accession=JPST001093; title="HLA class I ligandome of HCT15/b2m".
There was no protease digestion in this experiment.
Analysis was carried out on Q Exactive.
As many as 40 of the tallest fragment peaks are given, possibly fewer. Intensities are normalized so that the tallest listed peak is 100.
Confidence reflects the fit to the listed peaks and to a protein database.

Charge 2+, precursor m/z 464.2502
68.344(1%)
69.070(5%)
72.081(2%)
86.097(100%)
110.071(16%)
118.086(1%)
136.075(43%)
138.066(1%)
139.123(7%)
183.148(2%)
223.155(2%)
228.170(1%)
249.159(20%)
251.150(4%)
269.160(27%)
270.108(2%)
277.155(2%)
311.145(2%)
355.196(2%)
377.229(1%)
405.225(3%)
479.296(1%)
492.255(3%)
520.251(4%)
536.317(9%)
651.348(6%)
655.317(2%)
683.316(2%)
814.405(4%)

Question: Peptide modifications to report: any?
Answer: Negative.

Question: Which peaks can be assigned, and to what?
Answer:
m/z 269.160: y2 +HL
m/z 479.296: y4 +PI
m/z 536.317: y5 +G
m/z 651.348: y6 +D
m/z 814.405: y7 +Y
m/z 277.155: b2 +IY
m/z 251.150: y2-H2O
m/z 249.159: a2
m/z 270.108: int DGP
m/z 405.225: int GPIH
m/z 86.097: L/I immonium
m/z 110.071: H immonium
m/z 136.075: Y immonium

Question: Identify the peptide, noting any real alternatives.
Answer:
* IYDGPIHL - near certain